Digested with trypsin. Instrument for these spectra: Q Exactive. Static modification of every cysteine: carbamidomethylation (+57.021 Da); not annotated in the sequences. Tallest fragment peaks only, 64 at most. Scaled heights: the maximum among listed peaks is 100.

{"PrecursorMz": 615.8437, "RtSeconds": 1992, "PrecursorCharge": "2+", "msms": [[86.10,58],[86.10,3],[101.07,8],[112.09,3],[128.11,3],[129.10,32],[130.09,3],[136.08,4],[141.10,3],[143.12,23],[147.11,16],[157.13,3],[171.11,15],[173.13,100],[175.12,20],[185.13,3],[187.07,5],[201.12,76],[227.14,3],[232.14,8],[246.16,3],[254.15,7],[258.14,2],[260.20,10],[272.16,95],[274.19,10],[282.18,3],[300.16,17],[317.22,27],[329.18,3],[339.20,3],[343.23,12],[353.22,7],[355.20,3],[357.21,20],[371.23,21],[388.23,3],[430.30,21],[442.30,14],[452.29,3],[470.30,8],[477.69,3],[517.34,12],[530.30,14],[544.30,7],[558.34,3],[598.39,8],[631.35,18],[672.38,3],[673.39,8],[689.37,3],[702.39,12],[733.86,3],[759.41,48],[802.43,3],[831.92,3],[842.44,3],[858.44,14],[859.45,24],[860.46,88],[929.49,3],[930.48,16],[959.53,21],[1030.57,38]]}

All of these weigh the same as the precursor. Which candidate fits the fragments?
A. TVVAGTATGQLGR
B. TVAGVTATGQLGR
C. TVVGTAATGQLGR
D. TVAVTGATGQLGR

D
The number of matched b and y ions is 9 for A, 10 for B, 8 for C and 12 for D.

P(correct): 0.99
Explained peaks: {"y(1)": 175.12, "y(2)": 232.14, "y(5)": 530.30, "y(6)": 631.35, "y(7)": 702.39, "y(8)": 759.41, "y(9)": 860.46, "y(10)": 959.53, "y(11)": 1030.57, "b(2)": 201.12, "b(3)": 272.16, "b(4)": 371.23, "y(9)-H2O": 842.44, "b(3)-H2O": 254.15, "b(4)-H2O": 353.22, "a(2)": 173.13, "a(4)": 343.23, "int VA-CO": 143.12, "int VA": 171.11, "int VTG": 258.14, "int AVTG": 329.18, "Imm-L/I": 86.10, "Imm-Q": 101.07, "Imm-R-NH3": 112.09}
Likely interfering peptide: ADLAGENGLAAAR [z=2] - b(2) 187.07, y(2) 246.16, b(3) 300.16, y(4) 388.23, y(6) 558.34, y(7) 672.38, y(9) 858.44, y(10) 929.49